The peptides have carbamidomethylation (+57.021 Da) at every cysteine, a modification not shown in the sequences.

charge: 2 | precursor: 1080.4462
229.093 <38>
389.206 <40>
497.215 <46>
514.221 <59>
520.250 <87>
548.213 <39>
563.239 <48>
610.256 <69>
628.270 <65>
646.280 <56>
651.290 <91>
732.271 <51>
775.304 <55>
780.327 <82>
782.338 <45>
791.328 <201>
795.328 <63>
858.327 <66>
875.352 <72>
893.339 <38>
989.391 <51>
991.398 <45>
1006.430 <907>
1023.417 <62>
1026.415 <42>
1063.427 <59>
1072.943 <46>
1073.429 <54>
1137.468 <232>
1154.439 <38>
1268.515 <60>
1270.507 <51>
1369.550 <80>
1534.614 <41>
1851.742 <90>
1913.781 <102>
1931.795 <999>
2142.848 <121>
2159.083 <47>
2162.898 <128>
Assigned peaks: 520.25 (y4), 651.29 (y5 +M), 780.33 (y6 +E), 1006.43 (y8 +PE), 1137.47 (y9 +M), 1268.52 (y10 +M), 1369.55 (y11 +T), 1931.80 (y16), 229.09 (b2 +NN), 514.22 (b5 +PST), 628.27 (b6 +N), 791.33 (b7 +Y), 1023.42 (b9 +TM), 1154.44 (b10 +M), 989.39 (y8-NH3), 1913.78 (y16-H2O), 610.26 (b6-H2O), 875.35 (b8-NH3), 563.24 (internal PSTNY), 732.27 (internal PEEMMN)
First choice: NNPSTNYTMMPEEMMNQK
Match probability: 99%
Other contenders: -
Calculated monoisotopic mass: 2158.8792 Da; Bond coverage: 10 of 17; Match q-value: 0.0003; Protein: Sulfotransferase 1E1 (Sult1e1, P49891); Precursor neutral mass: 2158.878 Da

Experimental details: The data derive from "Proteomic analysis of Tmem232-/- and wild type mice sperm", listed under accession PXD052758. Organism of origin: Mus musculus. Experimental condition: material: sperm from caudal epididymis; time: 8 weeks old; multiplexed genotypes: Tmem232 knockout and wild type. Proteins were cut into peptides with trypsin. Recorded on timsTOF Pro. Multiply charged fragments may be listed at their singly charged m/z, since the data were charge-deconvoluted.